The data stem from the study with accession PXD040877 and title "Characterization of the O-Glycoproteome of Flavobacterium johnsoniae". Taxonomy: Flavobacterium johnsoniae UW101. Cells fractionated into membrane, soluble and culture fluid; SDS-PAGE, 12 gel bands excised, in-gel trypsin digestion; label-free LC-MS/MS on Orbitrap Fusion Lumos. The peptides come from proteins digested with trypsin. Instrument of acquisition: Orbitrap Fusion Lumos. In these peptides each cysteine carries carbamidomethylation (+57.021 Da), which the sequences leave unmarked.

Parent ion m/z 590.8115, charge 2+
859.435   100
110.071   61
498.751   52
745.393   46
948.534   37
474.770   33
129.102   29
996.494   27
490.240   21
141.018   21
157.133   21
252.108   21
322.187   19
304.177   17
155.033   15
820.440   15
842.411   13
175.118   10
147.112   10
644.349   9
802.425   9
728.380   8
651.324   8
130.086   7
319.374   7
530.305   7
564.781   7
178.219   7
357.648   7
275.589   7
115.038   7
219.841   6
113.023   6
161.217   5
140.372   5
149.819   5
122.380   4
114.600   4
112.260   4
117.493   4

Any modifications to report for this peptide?
Negative.

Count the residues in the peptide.
Residue count: 10.

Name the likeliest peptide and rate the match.
AIHNTNQNLR
Probability: 99%

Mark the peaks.
110.071,H immonium
157.133,a2
175.118,y1
252.108,internal HN
304.177,b3-H2O
322.187,b3
490.240,y8-NH3++
498.751,y8++
530.305,y4
644.349,y5
651.324,b6
745.393,y6
842.411,y7-NH3
859.435,y7
996.494,y8

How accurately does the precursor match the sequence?
Since the calculated m/z is 590.8127, the error works out to -2.0 ppm.